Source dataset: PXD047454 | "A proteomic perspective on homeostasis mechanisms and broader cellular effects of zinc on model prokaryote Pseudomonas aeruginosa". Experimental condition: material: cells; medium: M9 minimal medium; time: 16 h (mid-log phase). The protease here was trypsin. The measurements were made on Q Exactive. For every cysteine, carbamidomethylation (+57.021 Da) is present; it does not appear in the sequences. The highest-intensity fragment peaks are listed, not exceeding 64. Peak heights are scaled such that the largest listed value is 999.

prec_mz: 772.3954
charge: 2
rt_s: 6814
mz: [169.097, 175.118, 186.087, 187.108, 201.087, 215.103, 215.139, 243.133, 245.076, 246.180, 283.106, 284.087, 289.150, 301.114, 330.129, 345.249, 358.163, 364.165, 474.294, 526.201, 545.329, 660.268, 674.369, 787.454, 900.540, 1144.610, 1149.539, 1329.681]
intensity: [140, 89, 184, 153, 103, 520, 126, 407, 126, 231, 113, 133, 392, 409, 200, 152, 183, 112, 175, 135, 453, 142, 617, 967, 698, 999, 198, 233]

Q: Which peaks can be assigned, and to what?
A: int. GQ 186.087, a2 187.108, int. EA 201.087, b2 215.103, int. EL-CO 215.139, int. EL 243.133, int. DE 245.076, y2 246.180, int. DGQ 301.114, int. EAE 330.129, y3 345.249, int. DEL 358.163, y4 474.294, y5 545.329, y6 674.369, y7 787.454, y8 900.540, y10 1144.610, y12 1329.681

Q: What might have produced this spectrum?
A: VDGQDELIEAEVVK, confident, 99%

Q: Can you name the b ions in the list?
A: b2.

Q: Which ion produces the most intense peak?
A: m/z: 1144.610 | Ion: y10 | Description: the last 10 residues (DELIEAEVVK), charge 1+

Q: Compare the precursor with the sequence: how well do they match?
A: The error is -1.0 ppm, given a calculated m/z of 772.3961.